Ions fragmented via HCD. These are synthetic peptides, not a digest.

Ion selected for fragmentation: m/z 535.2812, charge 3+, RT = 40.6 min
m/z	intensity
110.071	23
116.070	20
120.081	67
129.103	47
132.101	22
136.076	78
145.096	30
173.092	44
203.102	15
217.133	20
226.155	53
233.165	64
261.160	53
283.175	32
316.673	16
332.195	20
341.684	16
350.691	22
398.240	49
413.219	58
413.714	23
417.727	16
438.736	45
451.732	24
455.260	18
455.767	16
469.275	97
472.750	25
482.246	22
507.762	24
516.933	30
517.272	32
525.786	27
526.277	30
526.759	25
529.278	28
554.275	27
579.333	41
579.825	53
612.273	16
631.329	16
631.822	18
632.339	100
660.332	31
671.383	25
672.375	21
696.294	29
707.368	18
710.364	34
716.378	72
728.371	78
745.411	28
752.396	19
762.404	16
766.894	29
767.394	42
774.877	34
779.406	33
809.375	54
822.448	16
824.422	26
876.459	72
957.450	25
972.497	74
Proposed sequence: ATLGHTFPFYAGPKP
Reliability: 0.99
Next best: nothing close
Mods: none | Chemical formula: C78H110N18O19 | Error: +1.4 ppm | Explained intensity: 54% | Bonds covered: 9 of 14 | Residues the ladder does not order: L3-G4, H5-F7, G12-K14
Peak annotations:
110.071	imm(H)
116.070	y1
120.081	imm(F)
136.076	imm(Y)
145.096	a2
173.092	b2
226.155	y2-H2O
283.175	int GPK
316.673	y6^2+
398.240	y4
413.219	b8^2+
438.736	y8^2+
469.275	y5
529.278	parent-H2O^3+
554.275	y10-NH3^2+
631.329	y11^2+
632.339	y6
707.368	y13-H2O^2+
710.364	b7-H2O
716.378	y13^2+
728.371	b7
766.894	y14^2+
767.394	y14^2+ iso1
779.406	y7
876.459	y8
972.497	b9